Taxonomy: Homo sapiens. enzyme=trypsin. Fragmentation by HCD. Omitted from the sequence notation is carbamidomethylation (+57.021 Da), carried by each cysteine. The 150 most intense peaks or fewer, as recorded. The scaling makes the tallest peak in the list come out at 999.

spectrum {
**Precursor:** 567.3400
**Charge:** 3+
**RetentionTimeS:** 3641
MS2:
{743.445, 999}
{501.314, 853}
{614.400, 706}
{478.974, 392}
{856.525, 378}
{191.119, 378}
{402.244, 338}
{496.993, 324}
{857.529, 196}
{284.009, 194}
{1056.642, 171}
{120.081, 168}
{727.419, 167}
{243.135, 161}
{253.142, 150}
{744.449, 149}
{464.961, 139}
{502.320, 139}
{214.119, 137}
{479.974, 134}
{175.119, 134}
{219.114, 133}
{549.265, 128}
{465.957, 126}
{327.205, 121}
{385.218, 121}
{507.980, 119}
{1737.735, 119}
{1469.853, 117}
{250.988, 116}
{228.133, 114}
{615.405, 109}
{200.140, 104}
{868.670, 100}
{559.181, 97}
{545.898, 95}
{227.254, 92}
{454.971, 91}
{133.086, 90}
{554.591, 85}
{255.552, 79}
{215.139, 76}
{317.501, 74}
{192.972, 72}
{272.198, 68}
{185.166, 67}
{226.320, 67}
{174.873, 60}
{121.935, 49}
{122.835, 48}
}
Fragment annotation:
y1 +R 175.119
y3 +NL 402.244
y4 +V 501.314
y5 +I 614.400
y6 +E 743.445
y7 +L 856.525
y9 +TV 1056.642
b2 +AF 219.114
y3-NH3 385.218
b7-H2O 727.419
a2 191.119
int NL-CO 200.140
int VN 214.119
int LE-CO 215.139
int NL 228.133
int LE 243.135
int VNL 327.205
immonium F 120.081
y4 M+1 502.320
y5 M+1 615.405
y6 M+1 744.449
y7 M+1 857.529
Shortlist: {"AFVNLVTVLEIVNLR": "99%"}
Calculated monoisotopic mass: 1699.0032 Da
Cleavages seen: 8 of 14
Organism: Homo sapiens